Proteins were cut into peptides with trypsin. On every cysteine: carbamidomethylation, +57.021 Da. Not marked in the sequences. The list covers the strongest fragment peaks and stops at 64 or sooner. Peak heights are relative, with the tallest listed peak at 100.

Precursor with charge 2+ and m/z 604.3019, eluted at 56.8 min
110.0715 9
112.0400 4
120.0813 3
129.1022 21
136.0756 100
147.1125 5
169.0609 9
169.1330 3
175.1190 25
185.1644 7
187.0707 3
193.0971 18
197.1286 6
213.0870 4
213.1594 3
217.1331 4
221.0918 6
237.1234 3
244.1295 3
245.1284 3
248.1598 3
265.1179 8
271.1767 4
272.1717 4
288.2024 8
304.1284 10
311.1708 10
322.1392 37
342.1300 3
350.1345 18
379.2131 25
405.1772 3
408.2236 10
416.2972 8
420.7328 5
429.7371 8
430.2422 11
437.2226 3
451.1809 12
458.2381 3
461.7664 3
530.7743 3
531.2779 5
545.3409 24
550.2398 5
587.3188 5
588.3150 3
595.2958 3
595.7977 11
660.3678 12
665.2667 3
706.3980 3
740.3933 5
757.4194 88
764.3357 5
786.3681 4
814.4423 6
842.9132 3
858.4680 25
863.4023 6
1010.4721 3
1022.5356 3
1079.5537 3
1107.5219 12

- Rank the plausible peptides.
  1. [Acetyl]-SGYTPDEKLR (firm, 99%)

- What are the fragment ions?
  175.1190: y1 +R, 288.2024: y2 +L, 416.2972: y3 +K, 545.3409: y4 +E, 660.3678: y5 +D, 757.4194: y6 +P, 379.2131: y6 2+, 858.4680: y7 +T, 429.7371: y7 2+, 187.0707: b2 +[Acetyl]-SG, 350.1345: b3 +Y, 451.1809: b4 +T, 271.1767: y2-NH3, 740.3933: y6-NH3, 420.7328: y7-H2O 2+, 530.7743: y9-H2O 2+, 169.0609: b2-H2O, 322.1392: a3, 595.2958: precursor-H2O 2+, 193.0971: internal GY-CO, 213.0870: internal PD, 221.0918: internal GY, 237.1234: internal YT-CO, 265.1179: internal YT, 342.1300: internal PDE, 136.0756: imm Y

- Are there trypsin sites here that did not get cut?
  Missed sites: 1, after K8.